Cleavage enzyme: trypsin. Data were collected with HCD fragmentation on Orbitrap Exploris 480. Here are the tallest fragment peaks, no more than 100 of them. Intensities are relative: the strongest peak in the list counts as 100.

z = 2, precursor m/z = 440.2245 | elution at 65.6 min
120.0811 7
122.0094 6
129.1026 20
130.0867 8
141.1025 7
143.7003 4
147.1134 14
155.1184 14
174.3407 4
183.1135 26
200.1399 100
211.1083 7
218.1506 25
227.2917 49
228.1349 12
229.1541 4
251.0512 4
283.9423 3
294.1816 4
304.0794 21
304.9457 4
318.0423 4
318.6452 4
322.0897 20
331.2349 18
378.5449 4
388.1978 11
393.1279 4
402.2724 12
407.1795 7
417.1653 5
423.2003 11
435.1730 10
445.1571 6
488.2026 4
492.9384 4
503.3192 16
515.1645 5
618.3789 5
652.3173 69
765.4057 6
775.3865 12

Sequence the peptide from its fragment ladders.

Precursor record: m/z 440.2245 | charge 2+ | neutral mass 878.434 Da.

y ladder (C-terminus first), start = water + proton (19.018):
y1 147.1134: +128.0956 = K
y2 218.1506: +71.0372 = A
y3 331.2349: +113.0843 = L/I
y4 402.2724: +71.0375 = A
y5 503.3192: +101.0468 = T
y6 652.3173: +148.9981 = C(+45.99)
y7 765.4057: +113.0884 = L/I
End of the y ladder to MH+: 114.04 = N

Record: peptide NLC(+45.99)TAIAK, matched; mass 878.435 Da, calculated. The masses do not tell L from I, so that choice is not read from the ladders.

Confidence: 0.99
Marked peaks:
mz,ion
129.1026,y1-H2O
130.0867,y1-NH3
147.1134,y1
200.1399,a2
211.1083,b2-NH3
218.1506,y2
228.1349,b2
251.0512,int(C(+45.99)T)
304.0794,int(C(+45.99)TA-H2O)
322.0897,int(C(+45.99)TA)
331.2349,y3
402.2724,y4
435.1730,int(LC(+45.99)TA)
503.3192,y5
652.3173,y6
765.4057,y7